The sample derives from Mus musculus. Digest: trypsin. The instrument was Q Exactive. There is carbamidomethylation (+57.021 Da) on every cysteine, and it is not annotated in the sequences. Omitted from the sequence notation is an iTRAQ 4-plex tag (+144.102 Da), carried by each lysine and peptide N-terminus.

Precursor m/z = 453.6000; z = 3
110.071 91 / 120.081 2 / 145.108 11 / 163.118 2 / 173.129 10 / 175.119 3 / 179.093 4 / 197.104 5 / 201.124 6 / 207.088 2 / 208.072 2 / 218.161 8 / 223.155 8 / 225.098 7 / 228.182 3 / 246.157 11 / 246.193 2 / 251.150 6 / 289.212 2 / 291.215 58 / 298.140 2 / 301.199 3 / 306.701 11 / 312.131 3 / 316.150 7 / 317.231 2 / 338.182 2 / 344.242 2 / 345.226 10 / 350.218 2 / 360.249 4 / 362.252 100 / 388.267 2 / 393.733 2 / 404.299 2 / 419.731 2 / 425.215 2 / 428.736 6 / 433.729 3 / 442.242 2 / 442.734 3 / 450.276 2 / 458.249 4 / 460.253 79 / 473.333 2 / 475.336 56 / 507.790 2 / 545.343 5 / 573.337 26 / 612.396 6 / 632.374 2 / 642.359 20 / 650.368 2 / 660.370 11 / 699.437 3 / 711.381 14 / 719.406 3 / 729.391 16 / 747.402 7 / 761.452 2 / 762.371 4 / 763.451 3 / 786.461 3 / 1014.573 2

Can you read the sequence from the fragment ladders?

Precursor at m/z 453.6000 and 3+, hence neutral mass 1357.778 Da.

Start at 19.018 (water plus a proton) and follow the y series from the C-terminus:
y1 291.215: +272.197 = K(+144.10)
y2 362.252: +71.037 = A
y3 475.336: +113.084 = L/I
y4 612.396: +137.060 = H
y6 786.461: +174.065 = a gap consistent with S + S
y8 1014.573: +228.112 = perhaps D + L/I, or E + V, or M + P (order unknown)
Last y -> MH+ (whole peptide): 344.21 = perhaps L/I + S, or T + V, after taking off the terminal +144.10 (order unknown)

b fragments, read from the N-terminus, starting with one proton (1.007):
b1 246.157: +245.150 = T with the terminal +144.10
b2 345.226: +99.069 = V
b3 460.253: +115.027 = D
b4 573.337: +113.084 = L/I
b5 660.370: +87.033 = S
b6 747.402: +87.032 = S

Matched to TVDLSSHLAK, 1357.781 Da calc. Caveat: nothing in these steps tells L from I.

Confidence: 0.99
Ions assigned:
  110.071 Imm-H
  145.108 whole tag
  173.129 int. LS-CO
  197.104 int. SH-CO
  201.124 int. LS
  207.088 int. SH-H2O
  218.161 a(1)
  223.155 int. HL-CO
  225.098 int. SH
  246.157 b(1)
  251.150 int. HL
  291.215 y(1)
  298.140 int. DLS-H2O
  306.701 y(4)²⁺
  312.131 int. SSH
  316.150 int. DLS
  317.231 a(2)
  338.182 int. SHL
  344.242 y(2)-H2O
  345.226 b(2)
  350.218 y(5)²⁺
  362.252 y(2)
  393.733 y(6)²⁺
  425.215 int. LSSH
  433.729 b(7)-H2O²⁺
  442.242 b(3)-H2O
  442.734 b(7)²⁺
  450.276 y(7)²⁺
  460.253 b(3)
  475.336 y(3)
  507.790 y(8)²⁺
  545.343 a(4)
  573.337 b(4)
  612.396 y(4)
  632.374 a(5)
  642.359 b(5)-H2O
  660.370 b(5)
  719.406 a(6)
  729.391 b(6)-H2O
  747.402 b(6)
  786.461 y(6)
  1014.573 y(8)